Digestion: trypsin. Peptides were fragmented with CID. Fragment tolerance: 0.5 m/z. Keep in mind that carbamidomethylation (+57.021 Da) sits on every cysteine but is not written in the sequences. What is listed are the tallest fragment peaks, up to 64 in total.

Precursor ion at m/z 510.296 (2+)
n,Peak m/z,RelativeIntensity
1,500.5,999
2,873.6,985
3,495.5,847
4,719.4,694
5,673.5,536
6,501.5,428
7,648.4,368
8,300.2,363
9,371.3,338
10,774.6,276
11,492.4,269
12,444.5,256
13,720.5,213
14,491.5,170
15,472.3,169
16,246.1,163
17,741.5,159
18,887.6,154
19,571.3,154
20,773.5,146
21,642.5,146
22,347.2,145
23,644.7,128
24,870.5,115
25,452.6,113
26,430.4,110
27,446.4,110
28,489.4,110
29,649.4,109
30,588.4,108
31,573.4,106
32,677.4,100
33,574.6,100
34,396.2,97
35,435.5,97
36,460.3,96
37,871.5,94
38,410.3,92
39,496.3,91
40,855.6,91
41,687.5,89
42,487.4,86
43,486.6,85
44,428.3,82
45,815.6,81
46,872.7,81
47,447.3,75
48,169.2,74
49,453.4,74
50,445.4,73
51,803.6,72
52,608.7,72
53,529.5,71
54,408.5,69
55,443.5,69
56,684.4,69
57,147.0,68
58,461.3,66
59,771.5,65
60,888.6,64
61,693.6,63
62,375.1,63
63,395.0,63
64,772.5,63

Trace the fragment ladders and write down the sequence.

The precursor sits at m/z 510.296 with charge 2+, so the neutral mass is 1018.577 Da.

y fragments, read from the C-terminus, starting with one water and one proton (19.018):
y1 147.0: +128.0 = K/Q
y2 246.1: +99.1 = V
y3 347.2: +101.1 = T
y4 446.4: +99.2 = V
y6 687.5: +241.1 = a gap that could be K/Q + L/I
y7 815.6: +128.1 = K/Q
Subtracting the last y ion from MH+: 204.0 = a gap that could be F + G, or G + M(+15.99)

Start at 1.007 (a proton) and follow the b series from the N-terminus:
b(n) 461.3: +460.3 = an unresolved gap
b(n) 673.5: +212.2 = a gap that could be D + P, or L/I + V
b(n) 774.6: +101.1 = T
b(n) 873.6: +99.0 = V
Last b ion to whole peptide (MH+, less water): 128.0 = K/Q

The complement of y 687.5 lies 128.2 from b 461.3: K/Q
The complement of y 446.4 lies 112.9 from b 461.3: L/I

Sequence with mass gaps: <204.0>(K/Q)(K/Q)LVTV(K/Q). Mass does not tell L from I, so L stands for either.

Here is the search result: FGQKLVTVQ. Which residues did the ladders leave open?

Gap 204.0 -> FG (204.090)
Its calculated mass is 1018.581 Da, and the precursor gives 1018.577.

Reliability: secure
Peak assignments: y(1) (147.0) | y(2) (246.1) | y(3) (347.2) | y(7) 2+ (408.5) | y(4) (446.4) | b(4) (461.3) | b(6) (673.5) | y(6) (687.5) | b(7) (774.6) | y(7) (815.6) | b(8)-H2O or y(8)-NH3 (855.6) | b(8) (873.6)